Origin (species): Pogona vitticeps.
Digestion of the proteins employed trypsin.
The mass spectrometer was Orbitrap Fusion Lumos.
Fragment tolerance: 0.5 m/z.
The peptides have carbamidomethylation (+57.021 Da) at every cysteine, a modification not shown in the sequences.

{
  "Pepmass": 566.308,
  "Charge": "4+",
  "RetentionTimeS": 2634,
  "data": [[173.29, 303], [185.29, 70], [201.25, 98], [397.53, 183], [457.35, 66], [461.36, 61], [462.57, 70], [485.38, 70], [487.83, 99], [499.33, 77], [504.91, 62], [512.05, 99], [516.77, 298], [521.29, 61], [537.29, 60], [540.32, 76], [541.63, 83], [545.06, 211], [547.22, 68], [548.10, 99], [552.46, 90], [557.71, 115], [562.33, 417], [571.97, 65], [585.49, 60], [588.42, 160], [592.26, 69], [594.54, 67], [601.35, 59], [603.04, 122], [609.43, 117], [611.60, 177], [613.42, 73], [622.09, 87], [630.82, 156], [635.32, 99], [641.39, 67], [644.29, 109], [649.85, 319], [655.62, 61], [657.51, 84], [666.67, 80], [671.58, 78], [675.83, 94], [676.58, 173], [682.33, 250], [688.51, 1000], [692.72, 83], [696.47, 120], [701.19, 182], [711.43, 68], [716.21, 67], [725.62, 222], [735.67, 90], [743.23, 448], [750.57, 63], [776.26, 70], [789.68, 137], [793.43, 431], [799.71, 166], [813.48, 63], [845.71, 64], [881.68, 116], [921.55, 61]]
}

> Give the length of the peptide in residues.
Residue count: 21.

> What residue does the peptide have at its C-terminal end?
Residue: arginine (R).

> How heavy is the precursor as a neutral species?
It comes to 2261.203 Da, via (m/z − 1.00728) × 4.

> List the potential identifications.
SLDGKAIKVEQATKPSFETGR, confident, 99%

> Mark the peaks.
y(5) 609.43
y(6) +S 696.47
y(7) +P 793.43
y(7)++ 397.53
y(8) +K 921.55
y(8)++ 461.36
y(9)++ +T 512.05
y(11)++ +QA 611.60
y(12)++ +E 675.83
y(13)++ +V 725.62
y(14)++ +K 789.68
y(16)++ +AI 881.68
y(16)+++ 588.42
y(18)+++ +GK 649.85
y(19)+++ +D 688.51
b(2) +SL 201.25
b(8) 813.48
b(11)++ +VEQ 585.49
b(13)++ +AT 671.58
b(14)++ +K 735.67
a(2) 173.29
a(7) 657.51

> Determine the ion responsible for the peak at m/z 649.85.
The signal at m/z 649.85 corresponds to y(18)+++, namely the last 18 residues (GKAIKVEQATKPSFETGR), charge 3+.

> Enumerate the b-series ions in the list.
b2, b8, b11, b13 and b14.

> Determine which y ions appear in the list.
y5, y6, y7, y8, y9, y11, y12, y13, y14, y16, y18 and y19.